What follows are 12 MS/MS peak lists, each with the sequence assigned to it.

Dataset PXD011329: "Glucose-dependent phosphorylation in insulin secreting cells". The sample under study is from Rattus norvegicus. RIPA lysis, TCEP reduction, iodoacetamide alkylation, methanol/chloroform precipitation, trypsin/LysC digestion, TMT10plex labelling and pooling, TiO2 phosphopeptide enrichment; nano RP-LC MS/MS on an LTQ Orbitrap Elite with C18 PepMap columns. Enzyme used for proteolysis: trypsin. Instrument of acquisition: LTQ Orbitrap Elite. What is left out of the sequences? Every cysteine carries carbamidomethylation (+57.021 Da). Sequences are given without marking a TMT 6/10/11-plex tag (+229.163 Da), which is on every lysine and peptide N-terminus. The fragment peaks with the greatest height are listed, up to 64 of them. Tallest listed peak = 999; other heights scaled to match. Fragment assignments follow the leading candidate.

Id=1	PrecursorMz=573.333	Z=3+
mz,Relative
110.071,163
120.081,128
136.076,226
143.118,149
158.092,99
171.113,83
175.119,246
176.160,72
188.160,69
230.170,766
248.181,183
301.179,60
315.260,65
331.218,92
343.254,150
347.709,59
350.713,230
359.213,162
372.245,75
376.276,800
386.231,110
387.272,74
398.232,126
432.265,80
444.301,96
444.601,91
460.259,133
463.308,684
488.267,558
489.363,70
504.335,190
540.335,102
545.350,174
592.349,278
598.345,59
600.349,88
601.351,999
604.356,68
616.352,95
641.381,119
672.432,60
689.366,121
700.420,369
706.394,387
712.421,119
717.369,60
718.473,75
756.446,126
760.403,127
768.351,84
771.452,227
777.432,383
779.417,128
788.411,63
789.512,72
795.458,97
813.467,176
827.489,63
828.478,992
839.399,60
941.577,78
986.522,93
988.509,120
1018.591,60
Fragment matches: 143.118 internal-VA-CO; 171.113 internal-VA; 230.170 intact tag; 376.276 y(1); 463.308 y(2); 488.267 b(3); 592.349 y(3); 601.351 b(4); 689.366 y(4)-NH3; 700.420 b(5); 706.394 y(4); 760.403 y(5)-NH3; 771.452 b(6); 777.432 y(5); 828.478 b(7)
Proposed peptides:
1) SGNIVAGIANESK - very high
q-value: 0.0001; Species: Rattus norvegicus; Residues whose order the peaks leave open: S1-N3

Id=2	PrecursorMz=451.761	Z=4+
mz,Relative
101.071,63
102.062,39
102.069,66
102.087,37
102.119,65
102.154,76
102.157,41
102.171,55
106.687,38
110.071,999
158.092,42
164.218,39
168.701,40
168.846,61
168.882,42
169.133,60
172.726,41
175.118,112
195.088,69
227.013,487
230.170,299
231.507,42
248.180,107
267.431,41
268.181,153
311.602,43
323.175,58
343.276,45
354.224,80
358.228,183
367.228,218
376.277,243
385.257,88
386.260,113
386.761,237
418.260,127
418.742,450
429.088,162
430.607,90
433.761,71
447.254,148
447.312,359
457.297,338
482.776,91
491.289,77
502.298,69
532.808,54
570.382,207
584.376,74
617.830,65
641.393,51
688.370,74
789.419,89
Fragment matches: 101.071 Q immonium; 110.071 H immonium; 195.088 internal-HG; 230.170 intact tag; 354.224 b(4)^2; 358.228 b(1); 376.277 y(1); 447.254 b(6)^2; 447.312 y(2); 457.297 b(2); 482.776 b(7)^2; 570.382 b(3); 584.376 y(3); 617.830 y(10)^2; 641.393 y(4)
Proposed peptides:
1) QVLHGEAQAGHAK - very high
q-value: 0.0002; Species: Rattus norvegicus; Residues whose order the peaks leave open: G5-E6, Q8-A9

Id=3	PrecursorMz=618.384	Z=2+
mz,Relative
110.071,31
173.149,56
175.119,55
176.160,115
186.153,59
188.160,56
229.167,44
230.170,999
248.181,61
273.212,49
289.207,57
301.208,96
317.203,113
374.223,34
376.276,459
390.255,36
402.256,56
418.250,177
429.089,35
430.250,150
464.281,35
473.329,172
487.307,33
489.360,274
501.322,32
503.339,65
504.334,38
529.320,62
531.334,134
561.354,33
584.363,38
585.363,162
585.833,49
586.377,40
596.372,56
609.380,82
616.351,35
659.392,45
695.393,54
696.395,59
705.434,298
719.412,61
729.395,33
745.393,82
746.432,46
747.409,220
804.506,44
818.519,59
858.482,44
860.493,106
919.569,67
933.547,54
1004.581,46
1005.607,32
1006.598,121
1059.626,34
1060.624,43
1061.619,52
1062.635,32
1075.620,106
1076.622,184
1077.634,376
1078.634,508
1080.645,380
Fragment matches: 230.170 intact tag; 289.207 a(1); 317.203 b(1); 376.276 y(1); 390.255 a(2); 418.250 b(2); 489.360 y(2); 503.339 a(3); 531.334 b(3); 609.380 p-H2O^2; 705.434 y(4); 719.412 a(5); 729.395 b(5)-H2O; 747.409 b(5); 818.519 y(5); 860.493 b(6); 919.569 y(6)
Proposed peptides:
1) STISEIK - high
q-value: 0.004; Species: Rattus norvegicus; Residues whose order the peaks leave open: S4-E5

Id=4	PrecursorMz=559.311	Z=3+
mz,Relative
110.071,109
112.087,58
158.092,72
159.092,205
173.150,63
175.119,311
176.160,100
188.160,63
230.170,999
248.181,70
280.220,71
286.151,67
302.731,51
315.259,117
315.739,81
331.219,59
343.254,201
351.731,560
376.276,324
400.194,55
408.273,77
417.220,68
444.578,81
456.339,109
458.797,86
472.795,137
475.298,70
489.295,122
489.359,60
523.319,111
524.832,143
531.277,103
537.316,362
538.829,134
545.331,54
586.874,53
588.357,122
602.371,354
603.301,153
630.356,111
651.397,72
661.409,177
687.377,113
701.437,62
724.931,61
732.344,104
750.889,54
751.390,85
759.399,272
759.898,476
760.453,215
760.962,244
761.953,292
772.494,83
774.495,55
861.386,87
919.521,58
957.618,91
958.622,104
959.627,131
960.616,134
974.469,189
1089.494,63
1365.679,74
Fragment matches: 112.087 R-NH3 immonium; 158.092 y(1)-NH3; 159.092 W immonium; 175.119 y(1); 230.170 intact tag; 286.151 y(2)-NH3; 351.731 b(2)^2; 400.194 y(3)-NH3; 408.273 b(3)^2; 417.220 y(3); 472.795 b(4)^2; 537.316 b(5)^2; 603.301 y(4); 630.356 b(6)^2; 687.377 b(7)^2; 732.344 y(5); 861.386 y(6); 974.469 y(7); 1089.494 y(8)
Proposed peptides:
1) KDLEEWNQR - very high
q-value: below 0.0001; Species: Rattus norvegicus; Residues whose order the peaks leave open: none

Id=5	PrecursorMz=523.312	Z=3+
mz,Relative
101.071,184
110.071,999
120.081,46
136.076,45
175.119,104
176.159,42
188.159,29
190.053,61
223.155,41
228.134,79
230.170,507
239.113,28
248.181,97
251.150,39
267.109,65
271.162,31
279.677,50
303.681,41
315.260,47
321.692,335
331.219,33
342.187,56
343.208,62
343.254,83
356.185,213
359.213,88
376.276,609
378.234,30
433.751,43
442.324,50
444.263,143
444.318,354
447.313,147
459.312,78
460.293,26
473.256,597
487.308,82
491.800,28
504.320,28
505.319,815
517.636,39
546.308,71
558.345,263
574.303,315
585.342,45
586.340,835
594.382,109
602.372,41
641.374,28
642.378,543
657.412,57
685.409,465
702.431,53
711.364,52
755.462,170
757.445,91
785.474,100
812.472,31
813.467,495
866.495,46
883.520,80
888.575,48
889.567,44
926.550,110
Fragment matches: 101.071 Q immonium; 110.071 H immonium; 223.155 internal-LH-CO; 228.134 internal-NI; 230.170 intact tag; 239.113 internal-HE-CO; 251.150 internal-LH; 267.109 internal-HE; 321.692 y(3)^2; 331.219 a(1); 359.213 b(1); 376.276 y(1); 378.234 y(4)^2; 433.751 y(5)-NH3^2; 473.256 b(2); 487.308 y(2)-H2O; 491.800 y(6)^2; 505.319 y(2); 517.636 p-NH3^3; 558.345 a(3); 586.340 b(3); 642.378 y(3); 657.412 a(4); 685.409 b(4); 755.462 y(4); 785.474 a(5); 813.467 b(5); 866.495 y(5)-NH3; 883.520 y(5); 926.550 b(6)
Proposed peptides:
1) ENIVQLHEK - very high
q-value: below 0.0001; Species: Rattus norvegicus; Residues whose order the peaks leave open: none

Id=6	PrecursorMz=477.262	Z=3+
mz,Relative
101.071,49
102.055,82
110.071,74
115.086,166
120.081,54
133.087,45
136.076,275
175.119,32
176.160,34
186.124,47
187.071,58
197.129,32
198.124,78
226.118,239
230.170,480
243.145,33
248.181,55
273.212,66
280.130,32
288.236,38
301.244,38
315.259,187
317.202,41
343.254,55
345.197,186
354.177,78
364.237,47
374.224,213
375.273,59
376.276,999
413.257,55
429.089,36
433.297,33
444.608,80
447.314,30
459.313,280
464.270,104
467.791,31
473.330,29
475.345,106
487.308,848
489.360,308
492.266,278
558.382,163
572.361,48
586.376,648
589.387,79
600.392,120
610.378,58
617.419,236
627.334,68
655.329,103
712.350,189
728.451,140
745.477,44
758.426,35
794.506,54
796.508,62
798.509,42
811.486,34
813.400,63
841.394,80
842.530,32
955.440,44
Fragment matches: 102.055 E immonium; 120.081 F immonium; 136.076 Y immonium; 230.170 intact tag; 317.202 a(1); 345.197 b(1); 376.276 y(1); 464.270 a(2); 475.345 y(2); 492.266 b(2); 572.361 y(3)-NH3; 589.387 y(3); 627.334 a(3); 655.329 b(3); 712.350 b(4); 758.426 y(5)-NH3; 813.400 a(5); 841.394 b(5); 955.440 b(6)
Proposed peptides:
1) DFYGENVK - very high
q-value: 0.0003; Species: Rattus norvegicus; Residues whose order the peaks leave open: none

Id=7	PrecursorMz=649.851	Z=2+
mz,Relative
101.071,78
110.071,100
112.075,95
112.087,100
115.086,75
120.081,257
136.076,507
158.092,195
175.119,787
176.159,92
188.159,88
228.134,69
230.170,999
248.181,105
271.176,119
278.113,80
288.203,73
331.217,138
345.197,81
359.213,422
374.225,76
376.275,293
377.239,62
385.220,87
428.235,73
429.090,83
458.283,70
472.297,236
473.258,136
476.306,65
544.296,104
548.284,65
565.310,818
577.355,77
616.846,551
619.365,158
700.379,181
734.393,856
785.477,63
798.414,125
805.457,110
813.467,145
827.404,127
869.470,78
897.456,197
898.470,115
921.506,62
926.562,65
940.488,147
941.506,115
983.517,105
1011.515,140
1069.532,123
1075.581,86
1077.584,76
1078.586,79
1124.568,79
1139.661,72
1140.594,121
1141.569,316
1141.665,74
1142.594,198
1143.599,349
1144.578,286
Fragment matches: 112.087 R-NH3 immonium; 120.081 F immonium; 136.076 Y immonium; 158.092 y(1)-NH3; 175.119 y(1); 228.134 internal-NL; 230.170 intact tag; 271.176 y(2)-NH3; 278.113 internal-YN; 288.203 y(2); 331.217 a(1); 359.213 b(1); 385.220 y(3)-NH3; 472.297 b(2); 548.284 y(4)-NH3; 565.310 y(4); 619.365 b(3); 734.393 b(4); 827.404 y(6); 897.456 b(5); 940.488 y(7)
Proposed peptides:
1) ELFDYNLR - very high
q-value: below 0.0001; Species: Rattus norvegicus; Residues whose order the peaks leave open: none

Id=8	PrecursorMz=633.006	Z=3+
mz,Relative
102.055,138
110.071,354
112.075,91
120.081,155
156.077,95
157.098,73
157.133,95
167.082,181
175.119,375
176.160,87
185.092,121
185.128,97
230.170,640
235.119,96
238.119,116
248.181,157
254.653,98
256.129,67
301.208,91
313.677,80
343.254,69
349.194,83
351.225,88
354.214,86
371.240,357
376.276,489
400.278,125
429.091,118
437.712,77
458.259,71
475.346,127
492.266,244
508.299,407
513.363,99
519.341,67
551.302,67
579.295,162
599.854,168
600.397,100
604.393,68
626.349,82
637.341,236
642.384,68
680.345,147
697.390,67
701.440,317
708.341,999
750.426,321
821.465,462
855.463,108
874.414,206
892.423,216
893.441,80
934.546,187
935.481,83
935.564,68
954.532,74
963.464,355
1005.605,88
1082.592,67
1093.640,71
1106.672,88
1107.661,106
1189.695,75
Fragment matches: 102.055 E immonium; 110.071 H immonium; 120.081 F immonium; 157.098 internal-PS-CO; 157.133 internal-AL-CO; 167.082 internal-PS-H2O; 175.119 y(1); 185.092 internal-PS; 185.128 internal-AL; 230.170 intact tag; 235.119 internal-HP; 238.119 internal-PSA-H2O; 254.653 y(4)^2; 256.129 internal-PSA; 354.214 y(3)-NH3; 371.240 y(3); 492.266 b(2); 508.299 y(4); 551.302 a(3); 579.295 b(3); 637.341 y(5); 680.345 a(4); 708.341 b(4); 750.426 y(6); 821.465 y(7); 874.414 b(6)-H2O; 892.423 b(6); 934.546 y(8); 963.464 b(7)
Proposed peptides:
1) FDSEPSALALEHPVR - very high
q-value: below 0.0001; Residues whose order the peaks leave open: F1-D2, P5-S6, P13-V14

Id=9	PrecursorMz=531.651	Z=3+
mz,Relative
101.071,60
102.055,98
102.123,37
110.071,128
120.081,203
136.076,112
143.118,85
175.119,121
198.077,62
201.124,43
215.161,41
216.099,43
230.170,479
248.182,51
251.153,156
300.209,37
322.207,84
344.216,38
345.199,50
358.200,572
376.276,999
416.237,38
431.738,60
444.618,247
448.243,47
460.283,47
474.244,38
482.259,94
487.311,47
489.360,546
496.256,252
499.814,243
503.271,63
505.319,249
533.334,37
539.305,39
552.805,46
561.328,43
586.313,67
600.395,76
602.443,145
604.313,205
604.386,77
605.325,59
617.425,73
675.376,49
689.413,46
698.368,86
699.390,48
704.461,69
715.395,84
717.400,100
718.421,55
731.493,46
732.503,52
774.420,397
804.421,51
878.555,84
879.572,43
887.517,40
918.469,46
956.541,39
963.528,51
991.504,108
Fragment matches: 102.055 E immonium; 120.081 F immonium; 230.170 intact tag; 251.153 b(2)^2; 358.200 b(4)^2; 376.276 y(1); 431.738 b(5)^2; 489.360 y(2); 496.256 b(6)^2; 602.443 y(3); 698.368 b(4)-NH3; 715.395 b(4); 731.493 y(4); 878.555 y(5); 991.504 b(6)
Proposed peptides:
1) RDVDFELIK - very high
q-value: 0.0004; Species: Rattus norvegicus; Residues whose order the peaks leave open: R1-D2, V3-D4

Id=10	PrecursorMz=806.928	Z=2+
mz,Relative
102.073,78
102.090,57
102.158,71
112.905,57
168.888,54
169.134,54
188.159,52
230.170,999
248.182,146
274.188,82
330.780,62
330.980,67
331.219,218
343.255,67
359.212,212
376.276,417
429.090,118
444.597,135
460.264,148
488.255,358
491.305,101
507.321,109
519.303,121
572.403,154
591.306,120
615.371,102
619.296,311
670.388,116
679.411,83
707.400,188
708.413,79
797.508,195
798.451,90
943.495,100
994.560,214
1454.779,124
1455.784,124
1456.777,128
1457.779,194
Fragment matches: 230.170 intact tag; 331.219 a(1); 359.212 b(1); 376.276 y(1); 460.264 a(2); 488.255 b(2); 507.321 y(2); 591.306 a(3); 619.296 b(3); 670.388 y(3); 994.560 y(6)
Proposed peptides:
1) EEMPVQYMK - very high
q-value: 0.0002; Species: Rattus norvegicus; Residues whose order the peaks leave open: P4-Q6

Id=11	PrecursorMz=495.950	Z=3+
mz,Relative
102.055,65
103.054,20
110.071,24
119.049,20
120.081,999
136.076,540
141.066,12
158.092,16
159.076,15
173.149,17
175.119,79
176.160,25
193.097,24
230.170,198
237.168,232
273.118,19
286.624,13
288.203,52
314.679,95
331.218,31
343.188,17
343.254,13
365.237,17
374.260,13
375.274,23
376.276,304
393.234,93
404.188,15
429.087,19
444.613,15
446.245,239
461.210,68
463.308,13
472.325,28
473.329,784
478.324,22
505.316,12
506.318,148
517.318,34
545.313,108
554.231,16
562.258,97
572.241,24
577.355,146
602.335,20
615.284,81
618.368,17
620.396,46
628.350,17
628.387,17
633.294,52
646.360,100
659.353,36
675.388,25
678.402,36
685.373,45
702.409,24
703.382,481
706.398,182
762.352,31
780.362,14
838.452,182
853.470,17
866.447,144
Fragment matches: 120.081 F immonium; 136.076 Y immonium; 141.066 internal-TG-H2O; 159.076 internal-TG; 230.170 intact tag; 237.168 y(2)^2; 331.218 b(1); 376.276 y(1); 446.245 b(2); 473.329 y(2); 517.318 a(3); 545.313 b(3); 618.368 a(4); 620.396 y(3); 628.350 b(4)-H2O; 646.360 b(4); 675.388 a(5); 685.373 b(5)-H2O; 703.382 b(5); 838.452 a(6); 866.447 b(6)
Proposed peptides:
1) TDVTGYFPK - very high
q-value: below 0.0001; Species: Rattus norvegicus; Residues whose order the peaks leave open: none

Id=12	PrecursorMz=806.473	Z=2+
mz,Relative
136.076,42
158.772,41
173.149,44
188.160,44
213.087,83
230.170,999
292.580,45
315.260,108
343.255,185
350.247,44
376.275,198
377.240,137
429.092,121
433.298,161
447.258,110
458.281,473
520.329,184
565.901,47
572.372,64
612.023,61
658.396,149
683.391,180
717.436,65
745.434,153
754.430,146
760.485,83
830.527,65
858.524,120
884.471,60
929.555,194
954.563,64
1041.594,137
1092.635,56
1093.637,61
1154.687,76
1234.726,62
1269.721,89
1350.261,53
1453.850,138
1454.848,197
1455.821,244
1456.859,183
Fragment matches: 136.076 Y immonium; 230.170 intact tag; 315.260 a(1); 343.255 b(1); 376.275 y(1); 433.298 y(2); 458.281 b(2); 520.329 y(3); 658.396 b(4); 683.391 y(4); 717.436 a(5); 745.434 b(5); 754.430 y(5); 858.524 b(6); 929.555 b(7); 954.563 y(7); 1041.594 y(8); 1092.635 b(8); 1093.637 b(8) iso1
Proposed peptides:
1) LDLSSLAYSGK - very high
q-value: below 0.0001; Species: Rattus norvegicus; Residues whose order the peaks leave open: none